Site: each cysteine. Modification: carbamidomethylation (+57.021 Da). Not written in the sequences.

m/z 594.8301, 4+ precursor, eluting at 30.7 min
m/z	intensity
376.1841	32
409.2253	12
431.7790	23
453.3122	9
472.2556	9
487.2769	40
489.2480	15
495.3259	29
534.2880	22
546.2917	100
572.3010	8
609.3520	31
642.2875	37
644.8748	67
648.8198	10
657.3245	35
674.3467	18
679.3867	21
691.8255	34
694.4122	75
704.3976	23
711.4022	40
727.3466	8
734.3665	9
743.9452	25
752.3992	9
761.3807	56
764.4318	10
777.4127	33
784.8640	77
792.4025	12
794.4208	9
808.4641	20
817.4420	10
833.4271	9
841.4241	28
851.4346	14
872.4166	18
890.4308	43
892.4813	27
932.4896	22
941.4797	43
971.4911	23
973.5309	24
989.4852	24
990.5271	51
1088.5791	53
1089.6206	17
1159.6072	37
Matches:
#1 IGKPVVTNATVHAVVESQGLNDK - near certain
Mods: none
Molecular formula: C103H174N30O34
Calculated monoisotopic mass: 2375.2809 Da
Precursor mass error: +4.4 ppm
Termini: one end was not made by the enzyme
Annotated peaks:
376.1841	32	y3
409.2253	12	?
431.7790	23	?
453.3122	9	?
472.2556	9	?
487.2769	40	?
489.2480	15	?
495.3259	29	b5
534.2880	22	?
546.2917	100	y5
572.3010	8	?
609.3520	31	b12^2
642.2875	37	?
644.8748	67	b13^2
648.8198	10	y12^2
657.3245	35	y6-17
674.3467	18	y6
679.3867	21	?
691.8255	34	?
694.4122	75	b14^2
704.3976	23	?
711.4022	40	?
727.3466	8	?
734.3665	9	?
743.9452	25	b15^2
752.3992	9	?
761.3807	56	y7
764.4318	10	?
777.4127	33	?
784.8640	77	?
792.4025	12	?
794.4208	9	?
808.4641	20	b16^2
817.4420	10	?
833.4271	9	?
841.4241	28	y16^2
851.4346	14	?
872.4166	18	y8-18
890.4308	43	y8
892.4813	27	?
932.4896	22	y18-18^2
941.4797	43	y18^2
971.4911	23	y9-18
973.5309	24	?
989.4852	24	y9
990.5271	51	?
1088.5791	53	y10
1089.6206	17	?
1159.6072	37	y11

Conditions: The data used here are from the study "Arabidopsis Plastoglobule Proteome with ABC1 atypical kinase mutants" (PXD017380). The specimen is from Arabidopsis thaliana. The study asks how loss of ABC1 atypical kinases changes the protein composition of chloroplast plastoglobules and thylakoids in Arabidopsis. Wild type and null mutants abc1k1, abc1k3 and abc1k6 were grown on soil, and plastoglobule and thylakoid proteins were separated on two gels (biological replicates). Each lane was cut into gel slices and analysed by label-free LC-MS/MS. Sample details: strain: Col-0; time: 2.5 weeks growth; medium: soil, 16 hour photoperiod. The peptides come from proteins digested with trypsin. The instrument used was Q Exactive.